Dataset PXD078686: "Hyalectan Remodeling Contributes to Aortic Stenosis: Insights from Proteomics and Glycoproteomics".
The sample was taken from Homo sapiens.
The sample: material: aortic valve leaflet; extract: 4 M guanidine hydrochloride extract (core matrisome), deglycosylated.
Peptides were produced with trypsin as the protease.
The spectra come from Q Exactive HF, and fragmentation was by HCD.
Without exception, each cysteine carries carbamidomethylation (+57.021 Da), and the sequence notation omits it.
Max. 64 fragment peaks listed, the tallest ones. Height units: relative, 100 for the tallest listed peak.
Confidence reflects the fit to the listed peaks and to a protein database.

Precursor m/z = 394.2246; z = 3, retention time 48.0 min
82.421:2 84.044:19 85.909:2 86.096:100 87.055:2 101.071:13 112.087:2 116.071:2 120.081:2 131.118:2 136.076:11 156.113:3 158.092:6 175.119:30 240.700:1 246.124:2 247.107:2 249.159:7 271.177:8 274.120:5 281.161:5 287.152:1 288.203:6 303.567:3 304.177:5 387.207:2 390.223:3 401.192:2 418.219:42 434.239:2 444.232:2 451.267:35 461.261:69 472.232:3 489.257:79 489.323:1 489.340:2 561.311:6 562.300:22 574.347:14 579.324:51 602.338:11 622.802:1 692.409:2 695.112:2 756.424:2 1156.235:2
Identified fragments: y1 at 175.119 | y2 at 288.203 | y3 at 451.267 | y4 at 579.324 | y5 at 692.409 | b2 at 304.177 | b3 at 418.219 | b4 at 489.257 | b5 at 602.338 | y1-NH3 at 158.092 | y2-NH3 at 271.177 | y3-NH3 at 434.239 | y4-H2O at 561.311 | y4-NH3 at 562.300 | b2-NH3 at 287.152 | b3-NH3 at 401.192 | b4-NH3 at 472.232 | a3 at 390.223 | a4 at 461.261 | a5 at 574.347 | imm(Q-NH3) at 84.044 | imm(L/I) at 86.096 | imm(N) at 87.055 | imm(Q) at 101.071 | imm(R-NH3) at 112.087 | imm(F) at 120.081 | imm(Y) at 136.076
Sequence: RFNALQYLR
How sure: confident, 99%
Calculated monoisotopic mass: 1179.6513 Da
Precursor mass error: +0.6 ppm
Matched intensity: 92%
Bond coverage: 7 of 8
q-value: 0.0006
Protein: Lumican (LUM, P51884)
Position in protein: 227-235
Species: Homo sapiens
Precursor neutral mass: 1179.652 Da